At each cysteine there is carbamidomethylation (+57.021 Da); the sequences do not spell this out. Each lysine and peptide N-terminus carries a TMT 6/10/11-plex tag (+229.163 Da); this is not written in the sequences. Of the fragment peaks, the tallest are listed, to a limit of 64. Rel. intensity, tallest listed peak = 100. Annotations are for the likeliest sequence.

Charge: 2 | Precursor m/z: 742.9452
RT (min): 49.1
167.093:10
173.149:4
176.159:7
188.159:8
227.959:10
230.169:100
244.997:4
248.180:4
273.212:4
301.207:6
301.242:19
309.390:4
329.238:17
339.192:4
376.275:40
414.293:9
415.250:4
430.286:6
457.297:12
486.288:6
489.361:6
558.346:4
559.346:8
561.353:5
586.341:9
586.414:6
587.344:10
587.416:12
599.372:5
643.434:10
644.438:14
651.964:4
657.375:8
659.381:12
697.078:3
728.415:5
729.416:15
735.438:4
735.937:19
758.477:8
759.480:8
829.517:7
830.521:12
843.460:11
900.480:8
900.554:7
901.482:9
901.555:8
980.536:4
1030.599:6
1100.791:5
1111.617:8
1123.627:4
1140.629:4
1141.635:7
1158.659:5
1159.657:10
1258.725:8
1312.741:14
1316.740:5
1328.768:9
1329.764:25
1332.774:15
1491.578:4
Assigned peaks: 376.275 (y1 +K) | 489.361 (y2 +L) | 586.414 (y3 +P) | 643.434 (y4 +G) | 329.238 (b1 +V) | 457.297 (b2 +Q) | 586.341 (b3 +E) | 657.375 (b4 +A) | 728.415 (b5 +A) | 301.242 (a1) | 558.346 (a3) | 230.169 (intact tag)
Candidates: {"VQEAANGPLK": "firm, 99%"}
Chemical formula: C60[13C]8H115N15[15N]2O19
Monoisotopic mass: 1483.8764 Da
Precursor neutral mass: 1483.876 Da
Order not shown by the fragments: none

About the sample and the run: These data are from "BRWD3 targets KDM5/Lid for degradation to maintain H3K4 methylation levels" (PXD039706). Taxonomy: Drosophila melanogaster. Conditions of this sample: material: embryos; time: 18-24 h after egg laying; extract: anti-HA immunoprecipitation; mixed conditions: BRWD3-HA IP and Oregon-R control IP, 3 replicates each. Digestion: trypsin. The peptide ions were fragmented by HCD; the mass spectrometer was Orbitrap Fusion.